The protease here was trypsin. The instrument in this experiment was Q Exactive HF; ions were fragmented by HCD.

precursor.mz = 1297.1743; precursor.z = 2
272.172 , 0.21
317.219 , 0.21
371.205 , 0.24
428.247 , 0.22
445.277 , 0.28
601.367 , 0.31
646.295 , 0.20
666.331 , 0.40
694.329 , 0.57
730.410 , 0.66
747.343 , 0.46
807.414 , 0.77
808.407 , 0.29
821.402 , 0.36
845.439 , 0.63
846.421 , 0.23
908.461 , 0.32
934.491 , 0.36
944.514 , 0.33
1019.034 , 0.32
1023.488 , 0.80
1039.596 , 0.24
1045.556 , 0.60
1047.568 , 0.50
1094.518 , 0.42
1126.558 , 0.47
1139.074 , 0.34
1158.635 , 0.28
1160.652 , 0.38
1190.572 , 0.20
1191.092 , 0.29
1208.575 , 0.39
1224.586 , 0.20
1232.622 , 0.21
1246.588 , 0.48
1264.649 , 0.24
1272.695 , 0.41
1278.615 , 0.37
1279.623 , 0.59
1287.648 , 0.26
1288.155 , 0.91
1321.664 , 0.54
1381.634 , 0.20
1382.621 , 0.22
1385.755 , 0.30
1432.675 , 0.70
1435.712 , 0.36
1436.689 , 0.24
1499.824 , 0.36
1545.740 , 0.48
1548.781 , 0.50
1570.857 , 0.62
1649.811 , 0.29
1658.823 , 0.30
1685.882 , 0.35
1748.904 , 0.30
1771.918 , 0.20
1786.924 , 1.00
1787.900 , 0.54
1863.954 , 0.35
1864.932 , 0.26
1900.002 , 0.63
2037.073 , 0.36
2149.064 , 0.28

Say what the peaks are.
272.17  a2
317.22  y3
428.25  y4-NH3
445.28  y4
601.37  y6
694.33  b5
730.41  y7
807.41  b6
845.44  y8
908.46  b7
944.51  y9
1019.03  y19++
1023.49  b8
1045.56  y10
1094.52  b9
1139.07  b20++
1158.64  y11
1190.57  b10-H2O
1208.58  b10
1272.70  y12
1288.16  precursor-H2O++
1321.66  b11
1385.76  y13
1435.71  b12
1499.82  y14
1548.78  b13
1570.86  y15
1649.81  b14
1685.88  y16
1748.90  b15
1786.92  y17
1863.95  b16
1900.00  y18
2037.07  y19
2149.06  b19

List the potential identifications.
WIQEHLTDANLNLTVDEGVQVAK - confident, 98%